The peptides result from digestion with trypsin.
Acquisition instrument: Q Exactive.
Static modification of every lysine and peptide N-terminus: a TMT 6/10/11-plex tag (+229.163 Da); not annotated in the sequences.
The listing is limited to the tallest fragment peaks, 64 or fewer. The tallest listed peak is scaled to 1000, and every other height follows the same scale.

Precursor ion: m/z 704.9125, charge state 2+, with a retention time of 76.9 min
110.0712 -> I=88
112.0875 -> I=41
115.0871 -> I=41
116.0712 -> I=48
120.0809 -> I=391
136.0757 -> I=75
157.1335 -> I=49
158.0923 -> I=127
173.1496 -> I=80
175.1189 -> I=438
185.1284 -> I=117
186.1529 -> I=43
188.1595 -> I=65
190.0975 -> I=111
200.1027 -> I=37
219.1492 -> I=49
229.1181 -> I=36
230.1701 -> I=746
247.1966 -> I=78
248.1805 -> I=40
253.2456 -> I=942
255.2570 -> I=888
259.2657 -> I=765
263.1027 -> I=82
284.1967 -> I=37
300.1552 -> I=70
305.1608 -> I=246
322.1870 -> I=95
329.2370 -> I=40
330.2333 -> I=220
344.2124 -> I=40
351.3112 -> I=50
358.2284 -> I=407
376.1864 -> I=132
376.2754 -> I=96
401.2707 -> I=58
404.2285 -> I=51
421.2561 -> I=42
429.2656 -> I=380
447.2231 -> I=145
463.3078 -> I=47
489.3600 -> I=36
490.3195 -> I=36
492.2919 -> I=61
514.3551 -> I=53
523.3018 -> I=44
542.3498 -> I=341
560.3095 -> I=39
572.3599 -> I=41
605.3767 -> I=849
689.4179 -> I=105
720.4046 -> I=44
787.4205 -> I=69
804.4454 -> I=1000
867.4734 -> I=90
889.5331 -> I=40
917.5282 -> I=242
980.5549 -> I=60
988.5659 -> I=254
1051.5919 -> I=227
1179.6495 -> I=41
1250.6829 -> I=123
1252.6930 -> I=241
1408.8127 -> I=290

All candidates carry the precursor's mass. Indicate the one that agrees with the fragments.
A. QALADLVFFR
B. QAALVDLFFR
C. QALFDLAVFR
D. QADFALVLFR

C, peptide QALFDLAVFR.

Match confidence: 99%
Fragment annotation: 175.1189 is y1, 322.1870 is y2, 421.2561 is y3, 492.2919 is y4, 605.3767 is y5, 720.4046 is y6, 867.4734 is y7, 980.5549 is y8, 1051.5919 is y9, 358.2284 is b1, 429.2656 is b2, 542.3498 is b3, 689.4179 is b4, 804.4454 is b5, 917.5282 is b6, 988.5659 is b7, 158.0923 is y1-NH3, 305.1608 is y2-NH3, 404.2285 is y3-NH3, 787.4205 is b5-NH3, 330.2333 is a1, 401.2707 is a2, 514.3551 is a3, 889.5331 is a6, 1408.8127 is prec, 157.1335 is AL-CO internal, 185.1284 is AL internal, 229.1181 is DL internal, 263.1027 is FD internal, 284.1967 is LAV internal, 300.1552 is DLA internal, 376.1864 is LFD internal, 447.2231 is ALFD internal, 112.0875 is imm. R-NH3, 120.0809 is imm. F, 230.1701 is intact tag